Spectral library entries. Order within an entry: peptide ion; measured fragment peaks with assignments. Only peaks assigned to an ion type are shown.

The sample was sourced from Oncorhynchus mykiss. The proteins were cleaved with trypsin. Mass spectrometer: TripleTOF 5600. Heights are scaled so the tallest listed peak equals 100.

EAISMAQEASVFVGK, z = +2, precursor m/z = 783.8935
201.088:30.6 "b2"
204.133:37.6 "y2"
296.159:9.2 "b3-H2O"
303.199:24.8 "y3"
450.274:46.3 "y4"
514.226:12.6 "b5-H2O"
549.342:12.3 "y5"
636.377:18.5 "y6"
707.406:23.6 "y7"
836.453:24.7 "y8"
947.486:24.7 "y9-NH3"
964.514:62.3 "y9"
1018.530:12.3 "y10-NH3"
1035.539:100.0 "y10"
1166.608:27.7 "y11"
1235.603:12.3 "y12-H2O"
1253.607:41.2 "y12"
1366.708:9.2 "y13"
Estimated probability: 0.99

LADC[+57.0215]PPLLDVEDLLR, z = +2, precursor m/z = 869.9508
288.205:4.7 "y2"
300.157:12.5 "b3"
347.102:4.7 "int. ADC[+57.0215]"
401.290:16.2 "y3"
460.194:8.6 "b4"
516.312:7.8 "y4"
536.312:6.3 "int. PPLLD"
591.845:4.7 "y10(2+)"
640.366:52.2 "y11(2+)"
744.424:36.8 "y6"
859.460:37.6 "y7"
972.544:46.1 "y8"
1085.629:14.1 "y9"
1279.734:100.0 "y11"
1439.768:9.5 "y12"
Estimated probability: 0.99

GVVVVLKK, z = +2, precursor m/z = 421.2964
256.163:28.3 "b3"
275.204:18.7 "y2"
355.232:9.7 "b4"
388.289:26.1 "y3"
411.292:8.2 "int. VVVL"
454.304:9.8 "b5"
487.364:96.8 "y4"
586.429:100.0 "y5"
685.495:23.1 "y6"
Estimated probability: 0.99

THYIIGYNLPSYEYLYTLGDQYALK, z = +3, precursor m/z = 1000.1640
239.117:40.3 "b2"
277.154:24.5 "int. YI"
301.117:25.5 "int. GDQ"
360.188:17.2 "y6-H2O(2+)"
369.191:25.4 "y6(2+)"
402.179:100.0 "b3"
477.201:42.7 "int. PSYE"
515.270:43.1 "b4"
622.360:28.6 "y5"
628.338:28.6 "b5"
753.353:20.2 "int. PSYEYL"
794.412:70.3 "y7"
848.422:34.4 "b7"
907.484:39.4 "y8"
962.472:32.0 "b8"
1008.529:59.9 "y9"
1075.572:91.1 "b9"
1171.602:60.2 "y10"
Estimated probability: 0.99